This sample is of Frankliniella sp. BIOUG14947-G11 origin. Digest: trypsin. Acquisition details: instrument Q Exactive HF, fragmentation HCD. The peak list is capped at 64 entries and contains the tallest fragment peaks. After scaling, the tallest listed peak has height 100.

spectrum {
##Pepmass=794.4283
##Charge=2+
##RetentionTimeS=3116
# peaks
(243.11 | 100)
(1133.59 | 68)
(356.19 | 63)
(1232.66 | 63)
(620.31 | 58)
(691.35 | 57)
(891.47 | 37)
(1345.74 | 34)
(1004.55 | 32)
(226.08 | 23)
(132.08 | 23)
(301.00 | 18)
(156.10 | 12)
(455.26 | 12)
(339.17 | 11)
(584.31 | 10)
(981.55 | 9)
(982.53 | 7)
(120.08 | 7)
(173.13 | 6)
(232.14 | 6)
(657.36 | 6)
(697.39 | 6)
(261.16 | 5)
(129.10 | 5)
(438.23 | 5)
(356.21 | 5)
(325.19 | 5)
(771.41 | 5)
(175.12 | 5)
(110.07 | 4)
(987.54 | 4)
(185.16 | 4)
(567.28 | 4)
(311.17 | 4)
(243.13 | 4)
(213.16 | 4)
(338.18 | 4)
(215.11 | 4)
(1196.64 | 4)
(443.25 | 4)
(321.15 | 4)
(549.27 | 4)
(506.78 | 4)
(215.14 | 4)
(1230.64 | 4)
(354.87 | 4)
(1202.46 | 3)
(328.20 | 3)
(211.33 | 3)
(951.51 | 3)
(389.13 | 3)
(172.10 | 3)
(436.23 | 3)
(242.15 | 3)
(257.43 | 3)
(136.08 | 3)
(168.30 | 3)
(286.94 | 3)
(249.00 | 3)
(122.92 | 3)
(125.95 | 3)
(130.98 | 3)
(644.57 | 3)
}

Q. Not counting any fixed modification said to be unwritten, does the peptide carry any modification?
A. Affirmative: lactylation on K7.

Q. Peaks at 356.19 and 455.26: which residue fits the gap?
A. A difference of 99.07 is observed; it matches valine (V), residue mass 99.07.

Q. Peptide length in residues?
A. Number of residues: 14.

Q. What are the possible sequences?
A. NQIVELK(+72.02)APSGFGR
Certainty: 90%

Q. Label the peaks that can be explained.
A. y1+ (175.12) | y2+ (232.14) | y4+ (436.23) | y6+ (620.31) | y7+ (691.35) | y8+ (891.47) | y9+ (1004.55) | y10+ (1133.59) | y11+ (1232.66) | y12+ (1345.74) | b2+ (243.11) | b3+ (356.19) | b4+ (455.26) | b5+ (584.31) | b6+ (697.39) | b2-NH3+ (226.08) | b3-H2O+ (338.18) | b3-NH3+ (339.17) | b4-NH3+ (438.23) | b5-NH3+ (567.28) | b8-NH3+ (951.51) | a2+ (215.11) | a3+ (328.20) | internal-IV-CO (185.16) | internal-IV (213.16) | internal-QI (242.15) | internal-ELK(+72.02) (443.25) | imm F (120.08)

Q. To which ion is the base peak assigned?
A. The peak at m/z 243.11 comes from b2+, that is, the first 2 residues (NQ), charge 1+.

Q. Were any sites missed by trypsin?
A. Missed cleavages: none.